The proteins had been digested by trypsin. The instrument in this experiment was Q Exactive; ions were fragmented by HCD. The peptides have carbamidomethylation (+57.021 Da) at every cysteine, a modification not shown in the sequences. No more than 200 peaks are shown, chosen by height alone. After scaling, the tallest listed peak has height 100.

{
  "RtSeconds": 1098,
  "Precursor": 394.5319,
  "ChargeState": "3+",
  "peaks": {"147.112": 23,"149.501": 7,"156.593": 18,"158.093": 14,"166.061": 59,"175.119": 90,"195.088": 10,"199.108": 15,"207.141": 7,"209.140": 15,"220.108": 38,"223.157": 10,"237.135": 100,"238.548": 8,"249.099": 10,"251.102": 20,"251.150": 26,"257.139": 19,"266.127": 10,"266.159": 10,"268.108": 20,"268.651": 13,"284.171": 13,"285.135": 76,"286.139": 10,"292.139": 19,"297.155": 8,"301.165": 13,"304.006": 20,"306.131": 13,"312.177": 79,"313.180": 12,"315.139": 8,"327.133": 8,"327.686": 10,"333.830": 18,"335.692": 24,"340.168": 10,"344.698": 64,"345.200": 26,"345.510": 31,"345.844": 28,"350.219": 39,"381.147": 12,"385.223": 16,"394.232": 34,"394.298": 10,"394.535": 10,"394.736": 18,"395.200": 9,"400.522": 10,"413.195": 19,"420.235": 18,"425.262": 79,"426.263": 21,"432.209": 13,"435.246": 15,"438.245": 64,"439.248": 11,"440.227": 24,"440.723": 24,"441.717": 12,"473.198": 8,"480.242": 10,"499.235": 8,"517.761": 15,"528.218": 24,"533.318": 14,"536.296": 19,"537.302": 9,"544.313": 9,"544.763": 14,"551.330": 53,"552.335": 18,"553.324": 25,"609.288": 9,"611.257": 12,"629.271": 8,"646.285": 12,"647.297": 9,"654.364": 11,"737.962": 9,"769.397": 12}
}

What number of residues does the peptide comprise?
9 residues long.

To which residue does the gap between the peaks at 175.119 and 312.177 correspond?
The interval measures 137.058 and matches histidine (H), residue mass 137.059.

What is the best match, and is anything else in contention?
FHQDTQLHR
ID confidence: high

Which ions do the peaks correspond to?
175.119 (y1) | 312.177 (y2) | 156.593 (y2^2+) | 425.262 (y3) | 553.324 (y4) | 654.364 (y5) | 327.686 (y5^2+) | 769.397 (y6) | 517.761 (y8^2+) | 345.510 (y8^3+) | 285.135 (b2) | 413.195 (b3) | 528.218 (b4) | 629.271 (b5) | 315.139 (b5^2+) | 158.093 (y1-NH3) | 536.296 (y4-NH3) | 268.651 (y4-NH3^2+) | 440.227 (y7-H2O^2+) | 440.723 (y7-NH3^2+) | 611.257 (b5-H2O) | 306.131 (b5-H2O^2+) | 257.139 (a2) | 394.535 (prec^3+) | 473.198 (internal QDTQ) | 286.139 (b2 M+1) | 313.180 (y2 M+1) | 345.844 (y8^3+ M+1) | 426.263 (y3 M+1) | 537.302 (y4-NH3 M+1)